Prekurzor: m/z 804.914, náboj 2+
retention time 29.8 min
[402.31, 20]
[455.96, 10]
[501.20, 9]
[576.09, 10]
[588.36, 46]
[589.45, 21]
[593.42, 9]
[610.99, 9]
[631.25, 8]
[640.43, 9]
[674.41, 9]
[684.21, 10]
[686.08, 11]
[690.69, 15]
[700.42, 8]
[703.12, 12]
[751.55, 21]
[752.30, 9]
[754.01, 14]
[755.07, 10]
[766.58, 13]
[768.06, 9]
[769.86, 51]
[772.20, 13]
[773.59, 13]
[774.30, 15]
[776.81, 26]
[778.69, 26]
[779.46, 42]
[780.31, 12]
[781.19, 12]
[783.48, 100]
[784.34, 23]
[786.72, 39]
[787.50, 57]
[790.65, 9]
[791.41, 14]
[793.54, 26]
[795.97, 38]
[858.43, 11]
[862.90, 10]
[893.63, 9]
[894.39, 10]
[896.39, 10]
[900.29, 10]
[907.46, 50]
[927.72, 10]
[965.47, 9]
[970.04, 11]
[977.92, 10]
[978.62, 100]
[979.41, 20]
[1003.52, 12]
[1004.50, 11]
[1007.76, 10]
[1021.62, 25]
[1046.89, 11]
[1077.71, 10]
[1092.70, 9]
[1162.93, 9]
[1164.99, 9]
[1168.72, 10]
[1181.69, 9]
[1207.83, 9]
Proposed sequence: GGLGC[Carbamidomethyl]SVAVGYSVLNR
Reliability: 0.99
Mods: carbamidomethylation on C5
Elemental formula: C68H113N21O22S
Share of listed intensity explained: 42%
Precursor neutral mass: 1607.813 Da
Residues whose order the peaks leave open: G1-S6, V9-G10, L14-R16
Fragment matches:
978.62 y9
783.48 b9-H2O
907.46 y8
588.36 y5
795.97 precursor-H2O^2
1021.62 b11
784.34 b9-H2O isotope
751.55 y6
589.45 y5 isotope
402.31 y3
1003.52 b11-H2O
858.43 b10
1077.71 y10
501.20 y4
1207.83 b13
631.25 b7

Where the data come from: The sample was prepared from Eubacterium limosum. Recorded for this sample: strain: ATCC 8486; material: cells; medium: defined medium with 50 mM proline betaine; treatment: growth substrate proline betaine. Proteolysis was carried out with trypsin. The spectra were recorded on Orbitrap Fusion. Fragment m/z values are accurate only to about 0.5.